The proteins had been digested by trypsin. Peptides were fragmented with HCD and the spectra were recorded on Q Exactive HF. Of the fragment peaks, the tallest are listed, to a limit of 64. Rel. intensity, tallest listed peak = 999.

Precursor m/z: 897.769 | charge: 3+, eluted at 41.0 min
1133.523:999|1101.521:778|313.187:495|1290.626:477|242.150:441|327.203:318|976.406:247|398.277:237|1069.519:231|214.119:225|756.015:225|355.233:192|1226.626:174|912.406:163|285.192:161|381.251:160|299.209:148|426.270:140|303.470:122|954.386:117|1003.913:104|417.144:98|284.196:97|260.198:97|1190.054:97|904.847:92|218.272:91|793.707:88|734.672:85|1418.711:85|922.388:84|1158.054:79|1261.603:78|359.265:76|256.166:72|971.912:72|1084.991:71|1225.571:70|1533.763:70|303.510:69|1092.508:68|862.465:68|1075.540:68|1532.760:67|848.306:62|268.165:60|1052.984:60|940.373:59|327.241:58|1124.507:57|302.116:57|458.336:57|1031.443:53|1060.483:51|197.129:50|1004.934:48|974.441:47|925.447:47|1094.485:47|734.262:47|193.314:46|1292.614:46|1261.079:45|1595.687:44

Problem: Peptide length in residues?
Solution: Peptide length = 25 residues.

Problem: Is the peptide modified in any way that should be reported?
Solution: Reportable modification: yes; oxidation on M8 and oxidation on M19.

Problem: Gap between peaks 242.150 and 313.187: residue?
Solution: Gap 71.037: alanine (A), residue mass 71.037.

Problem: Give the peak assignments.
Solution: y2 +LK 260.20 | y3 +V 359.27 | y4 +V 458.34 | y7 +M(+15.99)QE 862.47 | y11 1290.63 | y12 +K 1418.71 | y13 +N 1532.76 | y16++ +STE 925.45 | y19++ +GM(+15.99)D 1084.99 | y20++ +P 1133.52 | y21++ +L 1190.05 | y22++ +A 1225.57 | y23++ +A 1261.08 | b3 +VAA 242.15 | b4 +A 313.19 | b5 +L 426.27 | y11-CH4SO 1226.63 | y17-NH3++ 974.44 | y19-CH4SO++ 1052.98 | y20-CH4SO++ 1101.52 | y20-H2O++ 1124.51 | y21-CH4SO++ 1158.05 | a4 285.19 | a5 398.28 | AAA internal 214.12 | AAL internal 256.17 | LPG internal 268.17 | PGM(+15.99) internal 302.12 | AAAL internal 327.20 | PGM(+15.99)D internal 417.14 | y13 isotope 1533.76

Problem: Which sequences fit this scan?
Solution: VAAALPGM(+15.99)DSTENKPSEDM(+15.99)QEVVLK
Confidence: 0.99

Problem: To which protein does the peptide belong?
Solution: Ras-related protein Rab6 (Rab6, O18334), residues 169 to 193.

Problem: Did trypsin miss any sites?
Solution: No.

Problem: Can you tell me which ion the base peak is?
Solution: m/z 1133.523 represents y20++, namely the last 20 residues (PGMDSTENKPSEDMQEVVLK), charge 2+.